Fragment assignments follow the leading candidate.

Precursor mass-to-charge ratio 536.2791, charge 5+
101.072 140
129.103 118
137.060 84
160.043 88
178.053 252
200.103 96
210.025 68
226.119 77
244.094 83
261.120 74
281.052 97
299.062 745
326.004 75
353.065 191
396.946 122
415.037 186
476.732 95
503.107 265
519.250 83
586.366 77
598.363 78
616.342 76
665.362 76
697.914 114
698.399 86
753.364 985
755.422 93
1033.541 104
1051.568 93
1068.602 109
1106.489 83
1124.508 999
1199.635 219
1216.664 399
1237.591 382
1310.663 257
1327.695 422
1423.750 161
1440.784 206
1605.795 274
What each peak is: y5 519.250 | y7 753.364 | y9²⁺ 476.732 | y11 1124.508 | y12 1237.591 | b5 598.363 | b9 1068.602 | b10 1199.635 | b11 1327.695 | b12 1440.784 | y11-H2O 1106.489 | b9-NH3 1051.568 | b11-NH3 1310.663 | b12-NH3 1423.750 | internal-AQ 200.103 | internal-QP 226.119 | internal-GDA 244.094 | immonium Q 101.072
Top candidate: TRILNKPMNMQLLGDAQPHTGGER (0.90)
Modifications: none; Elemental formula: C112H189N37O35S2; Theoretical neutral mass: 2676.3588 Da; Error: +0.1 ppm; Explained intensity: 55%; Bonds covered: 9 of 23; Organism: Escherichia coli; Stretches of unproven order: T1-N5, K6-N9, G14-D15, A16-Q17, P18-H19, T20-R24

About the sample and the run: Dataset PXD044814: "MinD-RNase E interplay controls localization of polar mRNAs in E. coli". The biological material was derived from Escherichia coli. Sample details: strain: chi1488 (minicell-producing); material: minicells (cell poles); extract: anti-GFP pull-down of MS2-GFP-bound RNA, on-bead tryptic digest. Digestion: trypsin. Instrument of acquisition: Q Exactive Plus. Note that fragments of known charge are reported as if singly charged.